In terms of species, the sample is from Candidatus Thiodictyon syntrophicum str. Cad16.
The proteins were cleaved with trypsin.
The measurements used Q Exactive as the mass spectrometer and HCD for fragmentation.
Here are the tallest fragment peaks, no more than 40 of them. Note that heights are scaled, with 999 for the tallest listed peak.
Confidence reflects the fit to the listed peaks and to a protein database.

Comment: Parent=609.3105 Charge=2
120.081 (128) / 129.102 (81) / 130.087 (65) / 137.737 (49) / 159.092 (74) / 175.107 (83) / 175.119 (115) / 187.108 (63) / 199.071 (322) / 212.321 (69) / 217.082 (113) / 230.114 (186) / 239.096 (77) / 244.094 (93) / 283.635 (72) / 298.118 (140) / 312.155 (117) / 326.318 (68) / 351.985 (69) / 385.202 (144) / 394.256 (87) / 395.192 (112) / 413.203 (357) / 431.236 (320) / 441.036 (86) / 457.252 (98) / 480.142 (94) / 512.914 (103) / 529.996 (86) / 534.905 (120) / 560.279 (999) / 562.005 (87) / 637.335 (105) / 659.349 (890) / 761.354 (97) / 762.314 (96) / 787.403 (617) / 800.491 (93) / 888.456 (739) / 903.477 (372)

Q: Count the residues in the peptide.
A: Its length is 11 residues.

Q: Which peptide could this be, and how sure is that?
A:
* ESLTQVEAANR, 99%

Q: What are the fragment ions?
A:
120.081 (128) ? / 129.102 (81) ? / 130.087 (65) ? / 137.737 (49) ? / 159.092 (74) ? / 175.107 (83) ? / 175.119 (115) y1 / 187.108 (63) ? / 199.071 (322) b2-H2O / 212.321 (69) ? / 217.082 (113) b2 / 230.114 (186) int. TQ / 239.096 (77) ? / 244.094 (93) ? / 283.635 (72) ? / 298.118 (140) ? / 312.155 (117) b3-H2O / 326.318 (68) ? / 351.985 (69) ? / 385.202 (144) y7-H2O++ / 394.256 (87) ? / 395.192 (112) ? / 413.203 (357) b4-H2O / 431.236 (320) y4 / 441.036 (86) ? / 457.252 (98) ? / 480.142 (94) ? / 512.914 (103) ? / 529.996 (86) ? / 534.905 (120) ? / 560.279 (999) y5 / 562.005 (87) ? / 637.335 (105) ? / 659.349 (890) y6 / 761.354 (97) ? / 762.314 (96) ? / 787.403 (617) y7 / 800.491 (93) ? / 888.456 (739) y8 / 903.477 (372) ?